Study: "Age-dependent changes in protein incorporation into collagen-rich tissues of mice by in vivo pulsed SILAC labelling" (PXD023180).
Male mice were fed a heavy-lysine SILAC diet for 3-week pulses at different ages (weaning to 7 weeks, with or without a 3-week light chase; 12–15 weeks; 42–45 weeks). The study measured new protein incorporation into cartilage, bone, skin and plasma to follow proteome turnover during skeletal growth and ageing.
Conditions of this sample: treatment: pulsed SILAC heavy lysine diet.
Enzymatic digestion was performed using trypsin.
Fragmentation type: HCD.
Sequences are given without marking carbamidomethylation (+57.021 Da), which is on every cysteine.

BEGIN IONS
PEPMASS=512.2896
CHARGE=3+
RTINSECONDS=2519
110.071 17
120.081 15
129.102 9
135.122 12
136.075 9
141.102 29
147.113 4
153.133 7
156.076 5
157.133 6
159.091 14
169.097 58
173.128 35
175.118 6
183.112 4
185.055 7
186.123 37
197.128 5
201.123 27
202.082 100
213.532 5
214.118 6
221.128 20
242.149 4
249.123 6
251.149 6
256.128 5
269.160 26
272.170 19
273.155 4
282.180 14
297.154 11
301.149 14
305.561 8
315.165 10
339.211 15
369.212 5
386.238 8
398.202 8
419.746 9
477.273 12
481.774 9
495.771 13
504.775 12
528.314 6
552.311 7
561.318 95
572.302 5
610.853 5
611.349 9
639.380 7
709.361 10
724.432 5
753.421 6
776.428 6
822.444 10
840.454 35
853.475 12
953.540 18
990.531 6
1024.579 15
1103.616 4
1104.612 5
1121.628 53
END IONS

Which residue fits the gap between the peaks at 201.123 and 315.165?
With a residue mass of 114.043, asparagine (N) matches the gap of 114.042.

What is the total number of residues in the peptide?
14 amino acid residues.

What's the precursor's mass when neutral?
Neutral mass = 3 × (m/z − 1.00728) = 1533.847 Da.

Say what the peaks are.
269.160: y2 +HL, 398.202: y3 +E, 639.380: y5 +KL, 753.421: y6 +N, 840.454: y7 +S, 953.540: y8 +I, 477.273: y8^2, 1121.628: y10 +PA, 561.318: y10^2, 610.853: y11^2 +V, 201.123: b2 +IS, 315.165: b3 +N, 1024.579: b10, 251.149: y2-18, 822.444: y7-18, 1103.616: y10-18, 552.311: y10-18^2, 183.112: b2-18, 297.154: b3-18, 173.128: a2, 141.102: internal PA-28, 169.097: internal PA, 186.123: internal NV-28, 197.128: internal VP, 202.082: internal SN, 214.118: internal NV, 282.180: internal PAI, 301.149: internal SNV, 369.212: internal PAIS, 611.349: internal PAISNK, 110.071: immonium H, 1104.612: y10-18 13C

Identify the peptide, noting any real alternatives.
ISNVPAISNKLEHL, probability 0.99

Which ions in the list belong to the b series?
b2, b3 and b10.

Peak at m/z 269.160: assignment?
Ion y2 is the peak at m/z 269.160: the last 2 residues (HL), charge 1+.

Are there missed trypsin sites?
1 found, after K10.

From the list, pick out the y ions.
y2, y3, y5, y6, y7, y8, y10 and y11.